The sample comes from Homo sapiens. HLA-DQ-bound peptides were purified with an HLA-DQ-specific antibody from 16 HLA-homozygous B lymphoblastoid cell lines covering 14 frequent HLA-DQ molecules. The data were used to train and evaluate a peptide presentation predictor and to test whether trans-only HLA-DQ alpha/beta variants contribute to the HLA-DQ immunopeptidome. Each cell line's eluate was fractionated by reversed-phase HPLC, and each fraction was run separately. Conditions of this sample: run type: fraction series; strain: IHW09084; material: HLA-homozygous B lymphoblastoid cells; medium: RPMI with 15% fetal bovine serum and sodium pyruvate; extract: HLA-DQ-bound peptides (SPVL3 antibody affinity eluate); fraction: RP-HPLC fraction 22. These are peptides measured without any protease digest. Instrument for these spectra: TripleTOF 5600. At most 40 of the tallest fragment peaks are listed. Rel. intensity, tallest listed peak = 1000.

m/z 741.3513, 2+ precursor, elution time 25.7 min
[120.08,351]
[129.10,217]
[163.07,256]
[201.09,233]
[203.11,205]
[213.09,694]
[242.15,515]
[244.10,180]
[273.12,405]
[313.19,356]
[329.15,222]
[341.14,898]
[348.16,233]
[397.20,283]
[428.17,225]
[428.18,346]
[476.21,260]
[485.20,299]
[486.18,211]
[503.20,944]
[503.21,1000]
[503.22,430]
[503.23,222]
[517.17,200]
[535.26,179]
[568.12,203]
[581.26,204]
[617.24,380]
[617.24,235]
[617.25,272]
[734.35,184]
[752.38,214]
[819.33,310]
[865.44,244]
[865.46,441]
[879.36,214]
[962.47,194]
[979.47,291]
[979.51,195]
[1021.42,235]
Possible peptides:
- IQAEFYLNPDQSG: good
Modifications: none | Calculated monoisotopic mass: 1480.6834 Da | Mass error: +3.1 ppm | Matched intensity: 36% | Bond coverage: 5 of 12 | Neutral mass: 1480.688 Da
Labelled peaks:
ion	m/z
y5	503.21
y6	617.25
b2	242.15
b3	313.19
b6	752.38
b7	865.44
b8	979.47
y3-H2O	273.12
y5-H2O	485.20
y5-NH3	486.18
b6-H2O	734.35
b8-NH3	962.47
PDQS internal	428.17
immonium F	120.08